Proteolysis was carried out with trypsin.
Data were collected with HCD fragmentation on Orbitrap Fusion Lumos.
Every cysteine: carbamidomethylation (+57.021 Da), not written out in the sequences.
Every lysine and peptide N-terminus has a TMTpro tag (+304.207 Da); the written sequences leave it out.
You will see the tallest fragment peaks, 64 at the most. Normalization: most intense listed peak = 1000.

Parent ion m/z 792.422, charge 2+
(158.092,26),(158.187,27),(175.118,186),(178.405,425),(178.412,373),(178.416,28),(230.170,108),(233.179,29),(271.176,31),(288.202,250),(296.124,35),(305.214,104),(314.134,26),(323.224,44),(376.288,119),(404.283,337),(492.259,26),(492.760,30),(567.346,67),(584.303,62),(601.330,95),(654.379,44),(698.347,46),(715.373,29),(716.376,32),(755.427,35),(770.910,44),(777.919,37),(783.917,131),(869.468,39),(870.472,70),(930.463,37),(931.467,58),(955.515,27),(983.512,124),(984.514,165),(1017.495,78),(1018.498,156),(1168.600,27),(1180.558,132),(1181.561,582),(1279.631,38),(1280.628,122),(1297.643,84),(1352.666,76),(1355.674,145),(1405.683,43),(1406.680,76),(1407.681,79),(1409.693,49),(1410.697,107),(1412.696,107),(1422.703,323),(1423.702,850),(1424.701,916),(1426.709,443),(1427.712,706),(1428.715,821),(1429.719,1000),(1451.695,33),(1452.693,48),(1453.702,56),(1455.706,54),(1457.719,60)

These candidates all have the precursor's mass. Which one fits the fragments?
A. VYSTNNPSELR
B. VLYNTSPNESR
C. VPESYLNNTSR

A (VYSTNNPSELR). In terms of matched b and y ions, the counts are 13 for A, 3 for B and 3 for C.

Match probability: 99%
Ions assigned: y1-NH3 at 158.092 | y1 at 175.118 | y2-NH3 at 271.176 | y2 at 288.202 | tag ion at 305.214 | a1 at 376.288 | b1 at 404.283 | b2 at 567.346 | y5-NH3 at 584.303 | y5 at 601.330 | b3 at 654.379 | y6-NH3 at 698.347 | y6 at 715.373 | b4 at 755.427 | b5 at 869.468 | y8 at 930.463 | a6 at 955.515 | b6 at 983.512 | y9 at 1017.495 | y10 at 1180.558